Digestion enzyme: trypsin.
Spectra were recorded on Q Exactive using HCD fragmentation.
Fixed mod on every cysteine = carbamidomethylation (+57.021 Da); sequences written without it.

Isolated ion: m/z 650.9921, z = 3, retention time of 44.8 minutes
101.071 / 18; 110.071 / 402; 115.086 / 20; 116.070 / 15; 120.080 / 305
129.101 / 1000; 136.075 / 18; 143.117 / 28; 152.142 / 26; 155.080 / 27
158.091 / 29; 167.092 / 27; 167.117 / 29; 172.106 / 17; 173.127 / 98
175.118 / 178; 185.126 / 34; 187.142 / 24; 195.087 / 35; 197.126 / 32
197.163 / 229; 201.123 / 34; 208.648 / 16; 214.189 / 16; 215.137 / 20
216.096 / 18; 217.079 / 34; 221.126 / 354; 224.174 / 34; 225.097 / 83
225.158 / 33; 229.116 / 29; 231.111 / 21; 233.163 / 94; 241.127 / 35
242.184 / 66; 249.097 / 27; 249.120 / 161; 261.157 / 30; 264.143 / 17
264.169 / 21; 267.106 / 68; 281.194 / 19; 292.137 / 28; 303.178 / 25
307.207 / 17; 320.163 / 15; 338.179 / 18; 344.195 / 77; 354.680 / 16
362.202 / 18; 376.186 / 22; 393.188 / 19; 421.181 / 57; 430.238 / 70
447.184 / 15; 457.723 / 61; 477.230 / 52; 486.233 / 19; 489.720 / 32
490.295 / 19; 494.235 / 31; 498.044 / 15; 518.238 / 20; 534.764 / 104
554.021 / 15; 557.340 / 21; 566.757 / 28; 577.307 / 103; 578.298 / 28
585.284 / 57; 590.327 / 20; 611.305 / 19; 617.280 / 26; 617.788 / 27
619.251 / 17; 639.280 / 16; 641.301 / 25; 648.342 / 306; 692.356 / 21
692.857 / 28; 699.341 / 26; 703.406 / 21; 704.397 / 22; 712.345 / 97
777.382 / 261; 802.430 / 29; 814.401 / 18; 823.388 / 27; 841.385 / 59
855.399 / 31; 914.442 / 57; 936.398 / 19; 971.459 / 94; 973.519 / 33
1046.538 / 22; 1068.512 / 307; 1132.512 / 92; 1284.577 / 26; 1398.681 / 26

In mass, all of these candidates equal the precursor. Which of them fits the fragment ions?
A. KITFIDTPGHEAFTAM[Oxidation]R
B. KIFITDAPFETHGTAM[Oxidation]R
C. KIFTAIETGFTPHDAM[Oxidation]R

KITFIDTPGHEAFTAM[Oxidation]R, listed as A. How many b and y ions match? 15 for A, 6 for B and 6 for C.

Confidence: 99%
Marked peaks: 110.071 = imm. H | 120.080 = imm. F | 158.091 = y1-NH3 | 175.118 = y1 | 214.189 = a2 | 224.174 = b2-H2O | 225.158 = b2-NH3 | 242.184 = b2 | 292.137 = int PGH | 344.195 = int ITF-H2O | 362.202 = int ITF | 376.186 = int FID | 393.188 = y3 | 421.181 = int PGHE | 430.238 = y4-CH4SO | 457.723 = y8-CH4SO²⁺ | 477.230 = int TFID | 486.233 = y9-CH4SO²⁺ | 489.720 = y8²⁺ | 490.295 = b4 | 494.235 = y4 | 518.238 = y9²⁺ | 534.764 = y10-CH4SO²⁺ | 566.757 = y10²⁺ | 577.307 = y5-CH4SO | 585.284 = y11-CH4SO²⁺ | 611.305 = b11-H2O²⁺ | 617.280 = y11²⁺ | 639.280 = int PGHEAF | 641.301 = y5 | 648.342 = y6-CH4SO | 712.345 = y6 | 777.382 = y7-CH4SO | 802.430 = b7-NH3 | 841.385 = y7 | 855.399 = y15²⁺ | 914.442 = y8-CH4SO | 971.459 = y9-CH4SO | 973.519 = b9 | 1068.512 = y10-CH4SO | 1132.512 = y10 | 1284.577 = y12-CH4SO